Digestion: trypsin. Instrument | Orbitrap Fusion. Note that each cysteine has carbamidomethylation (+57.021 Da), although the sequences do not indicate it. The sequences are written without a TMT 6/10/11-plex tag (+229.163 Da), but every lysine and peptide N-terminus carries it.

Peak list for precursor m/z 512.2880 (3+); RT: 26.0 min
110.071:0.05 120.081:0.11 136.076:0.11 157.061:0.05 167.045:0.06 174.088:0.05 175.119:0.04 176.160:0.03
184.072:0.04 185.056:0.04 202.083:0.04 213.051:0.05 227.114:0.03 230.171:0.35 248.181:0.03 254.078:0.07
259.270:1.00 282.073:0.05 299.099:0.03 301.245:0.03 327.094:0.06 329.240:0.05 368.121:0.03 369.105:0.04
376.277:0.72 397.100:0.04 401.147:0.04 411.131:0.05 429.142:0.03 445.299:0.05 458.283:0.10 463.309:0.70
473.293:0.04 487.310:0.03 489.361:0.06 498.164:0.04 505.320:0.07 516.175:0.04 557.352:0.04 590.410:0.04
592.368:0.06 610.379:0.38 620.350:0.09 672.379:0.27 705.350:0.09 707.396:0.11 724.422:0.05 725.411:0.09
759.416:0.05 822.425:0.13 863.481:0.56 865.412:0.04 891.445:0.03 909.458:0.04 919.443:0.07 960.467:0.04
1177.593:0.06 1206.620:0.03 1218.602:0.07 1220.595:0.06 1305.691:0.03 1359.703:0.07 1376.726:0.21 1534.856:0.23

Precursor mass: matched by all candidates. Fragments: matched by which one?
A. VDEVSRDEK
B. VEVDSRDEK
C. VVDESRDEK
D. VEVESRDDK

B = VEVDSRDEK. Counting the matched b and y ions gives 8 for A, 10 for B, 8 for C and 5 for D.

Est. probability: 99%
Matched peaks:
230.17 tag ion
301.25 a1
329.24 b1
376.28 y1
458.28 b2
487.31 y2-H2O
505.32 y2
557.35 b3
620.35 y3
672.38 b4
759.42 b5
863.48 y5
1206.62 y8
1534.86 prec